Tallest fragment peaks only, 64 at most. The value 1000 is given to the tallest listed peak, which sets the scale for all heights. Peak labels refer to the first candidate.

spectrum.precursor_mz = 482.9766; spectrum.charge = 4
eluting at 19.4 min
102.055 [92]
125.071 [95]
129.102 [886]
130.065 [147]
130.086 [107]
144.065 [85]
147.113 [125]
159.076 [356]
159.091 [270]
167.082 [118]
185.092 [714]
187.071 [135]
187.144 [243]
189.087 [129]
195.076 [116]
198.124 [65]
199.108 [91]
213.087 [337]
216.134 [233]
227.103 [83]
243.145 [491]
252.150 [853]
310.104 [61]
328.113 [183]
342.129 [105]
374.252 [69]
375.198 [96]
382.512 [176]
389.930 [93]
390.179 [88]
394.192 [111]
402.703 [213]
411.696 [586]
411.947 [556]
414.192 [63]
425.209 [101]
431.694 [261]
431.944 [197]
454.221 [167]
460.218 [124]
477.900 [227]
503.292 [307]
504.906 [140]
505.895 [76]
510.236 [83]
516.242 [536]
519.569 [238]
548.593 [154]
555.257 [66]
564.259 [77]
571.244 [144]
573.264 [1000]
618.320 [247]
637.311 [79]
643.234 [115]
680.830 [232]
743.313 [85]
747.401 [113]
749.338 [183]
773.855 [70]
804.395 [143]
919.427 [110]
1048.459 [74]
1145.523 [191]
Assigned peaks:
147.113	y1 +K
374.252	y3 +RA
503.292	y4 +E
252.150	y4^2
618.320	y5 +D
804.395	y6 +W
402.703	y6^2
919.427	y7 +D
460.218	y7^2
1048.459	y8 +E
1145.523	y9 +P
573.264	y9^2
382.512	y9^3
637.311	y10^2 +K
425.209	y10^3
680.830	y11^2 +S
454.221	y11^3
477.900	y12^3 +A
773.855	y13^2 +D
516.242	y13^3
548.593	y14^3 +P
411.696	y14^4
129.102	y1-H2O
130.086	y1-NH3
243.145	y4-H2O^2
394.192	y6-NH3^2
564.259	y9-H2O^2
159.076	int. AS
185.092	int. DP-CO
187.071	int. DA
198.124	int. SK-H2O
199.108	int. PE-CO
213.087	int. DP
216.134	int. SK
227.103	int. PE
328.113	int. DPD
342.129	int. PED
643.234	int. PEDWD
102.055	E immonium
159.091	W immonium
411.947	y14^4+i
Leading candidate: (ac)-KDPDASKPEDWDERAK
Confidence: fairly high
Other contenders: n/a
Mods: acetylation on the N-terminus | Species: Homo sapiens | Observed mass: 1927.877 Da

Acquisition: The origin of the sample is Homo sapiens. The sample: method: Q Exactive, LC-MS/MS. Fragment ions were generated by HCD.